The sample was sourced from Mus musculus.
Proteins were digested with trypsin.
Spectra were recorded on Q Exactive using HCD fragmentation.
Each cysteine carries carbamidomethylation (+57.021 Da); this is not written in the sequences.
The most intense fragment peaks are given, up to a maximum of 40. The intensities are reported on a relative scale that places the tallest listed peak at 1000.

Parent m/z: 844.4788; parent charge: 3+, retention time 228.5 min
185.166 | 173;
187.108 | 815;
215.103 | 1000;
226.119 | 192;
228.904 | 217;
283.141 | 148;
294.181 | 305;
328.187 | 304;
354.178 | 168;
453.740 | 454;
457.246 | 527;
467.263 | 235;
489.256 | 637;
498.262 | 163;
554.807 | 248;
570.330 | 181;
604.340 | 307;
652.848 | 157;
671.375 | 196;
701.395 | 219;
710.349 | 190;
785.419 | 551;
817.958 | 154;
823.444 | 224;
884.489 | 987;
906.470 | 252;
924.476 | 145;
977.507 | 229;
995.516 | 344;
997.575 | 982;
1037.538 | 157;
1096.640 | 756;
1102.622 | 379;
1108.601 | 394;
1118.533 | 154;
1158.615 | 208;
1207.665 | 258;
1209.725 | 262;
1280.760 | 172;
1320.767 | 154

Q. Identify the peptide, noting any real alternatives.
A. DVIPQGAINELTALVLVNTIYFK
Assignment confidence: 99%
Could also be: none in contention

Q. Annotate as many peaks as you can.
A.
mz,ion
294.18,y2
457.25,y3
570.33,y4
671.38,y5
785.42,y6
884.49,y7
997.58,y8
1096.64,y9
1209.73,y10
1280.76,y11
1102.62,y20²⁺
215.10,b2
328.19,b3
1037.54,b10
187.11,a2
226.12,internal PQ
283.14,internal PQG
354.18,internal PQGA
467.26,internal PQGAI

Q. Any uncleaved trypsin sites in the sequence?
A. Missed cleavages: none.

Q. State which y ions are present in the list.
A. y2, y3, y4, y5, y6, y7, y8, y9, y10, y11 and y20.